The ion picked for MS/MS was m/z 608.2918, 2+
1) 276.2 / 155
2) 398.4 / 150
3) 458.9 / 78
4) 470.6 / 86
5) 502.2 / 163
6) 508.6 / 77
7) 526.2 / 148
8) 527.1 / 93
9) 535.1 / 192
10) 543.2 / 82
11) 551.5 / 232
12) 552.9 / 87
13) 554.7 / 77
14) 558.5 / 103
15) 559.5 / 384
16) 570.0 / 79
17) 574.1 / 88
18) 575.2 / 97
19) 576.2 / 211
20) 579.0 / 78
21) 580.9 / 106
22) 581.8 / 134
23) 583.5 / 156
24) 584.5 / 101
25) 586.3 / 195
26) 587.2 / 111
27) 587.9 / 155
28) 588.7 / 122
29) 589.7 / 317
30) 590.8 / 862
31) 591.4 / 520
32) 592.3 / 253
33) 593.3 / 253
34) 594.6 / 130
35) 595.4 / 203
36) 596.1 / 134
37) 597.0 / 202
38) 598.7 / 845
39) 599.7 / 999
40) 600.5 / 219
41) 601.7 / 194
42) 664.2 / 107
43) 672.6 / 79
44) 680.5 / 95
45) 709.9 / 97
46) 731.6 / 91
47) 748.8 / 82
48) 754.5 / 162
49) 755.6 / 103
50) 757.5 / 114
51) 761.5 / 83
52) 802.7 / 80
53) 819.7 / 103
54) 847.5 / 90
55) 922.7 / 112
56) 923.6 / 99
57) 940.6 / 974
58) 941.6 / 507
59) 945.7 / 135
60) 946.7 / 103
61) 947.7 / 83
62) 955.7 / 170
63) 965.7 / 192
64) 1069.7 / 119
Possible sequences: {"FQGENLEHNK": "99%"}
Formula: C52H78N16O18
Calculated monoisotopic mass: 1214.5680 Da
Precursor error: +0.9 ppm
Cleavages seen: 6 of 9
Order not shown by the fragments: F1-Q2, G3-E4, L6-E7
Interpreted peaks: 276.2 [b2]; 398.4 [y3]; 576.2 [b5]; 599.7 [precursor-H2O 2+]; 672.6 [b6-NH3]; 754.5 [y6]; 755.6 [y6 isotope]; 940.6 [y8]; 941.6 [y8 isotope]; 955.7 [b8]; 1069.7 [b9]

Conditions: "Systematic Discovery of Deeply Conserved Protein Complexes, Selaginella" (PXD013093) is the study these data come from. The sample was taken from Selaginella moellendorffii. The sample: run type: fraction series; material: green tissue; extract: native protein extract, size exclusion chromatography; fraction: SEC fraction 06. The sample was digested using trypsin. The measurements were made on Orbitrap Fusion Lumos. Expect fragment mass errors of up to 0.5 m/z.